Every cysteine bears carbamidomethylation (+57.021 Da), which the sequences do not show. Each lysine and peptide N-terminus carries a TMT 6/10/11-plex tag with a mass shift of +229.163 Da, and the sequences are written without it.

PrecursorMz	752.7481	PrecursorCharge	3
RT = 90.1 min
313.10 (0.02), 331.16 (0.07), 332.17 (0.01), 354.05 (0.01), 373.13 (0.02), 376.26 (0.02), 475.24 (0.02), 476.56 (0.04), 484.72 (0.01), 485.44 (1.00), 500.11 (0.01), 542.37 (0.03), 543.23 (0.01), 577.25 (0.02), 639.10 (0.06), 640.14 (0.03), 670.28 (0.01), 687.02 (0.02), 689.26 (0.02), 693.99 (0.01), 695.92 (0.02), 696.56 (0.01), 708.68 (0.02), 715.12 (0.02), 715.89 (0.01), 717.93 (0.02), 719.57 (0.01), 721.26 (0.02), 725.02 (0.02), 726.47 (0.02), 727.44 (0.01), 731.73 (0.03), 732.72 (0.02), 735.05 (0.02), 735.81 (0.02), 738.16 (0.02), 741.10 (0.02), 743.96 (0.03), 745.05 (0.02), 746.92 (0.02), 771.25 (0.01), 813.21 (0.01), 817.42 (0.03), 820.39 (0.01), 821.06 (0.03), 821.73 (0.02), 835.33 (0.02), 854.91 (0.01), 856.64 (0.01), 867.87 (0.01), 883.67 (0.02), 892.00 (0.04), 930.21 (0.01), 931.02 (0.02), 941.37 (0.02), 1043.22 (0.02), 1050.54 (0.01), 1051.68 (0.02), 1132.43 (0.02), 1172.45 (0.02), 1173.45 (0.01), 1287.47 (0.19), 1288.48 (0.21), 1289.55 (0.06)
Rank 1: AGALFQLLEDPGQAVADRR
Conf.: 0.99
Modified residues: only the fixed ones | Molecular formula: C96[13C]4H163N28[15N]O30 | Monoisotopic mass: 2255.2225 Da | Error: -0.0 ppm | Explained intensity: 53% | Cleavages seen: 6 of 18 | From protein: Tubulin polyglutamylase complex subunit 1 (Tpgs1, Q99MS8) | Position in protein: 210-228 | Species: Mus musculus | Residues the ladder does not order: A1-L4, F5-Q6, L7-D10, P11-G12, Q13-A14, V15-D17
Matched peaks: 331.16 [y2]; 485.44 [y9²⁺]; 542.37 [b4]; 543.23 [b4 13C]; 721.26 [b12²⁺]; 746.92 [prec-H2O³⁺]; 817.42 [b6]; 821.06 [b14²⁺]; 1287.47 [b10]

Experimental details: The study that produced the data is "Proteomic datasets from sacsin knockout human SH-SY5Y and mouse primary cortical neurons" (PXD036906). This one is from Mus musculus. Digestion: trypsin. The technique used to fragment the peptides was CID. The fragment scans are low resolution (about ±0.5 m/z).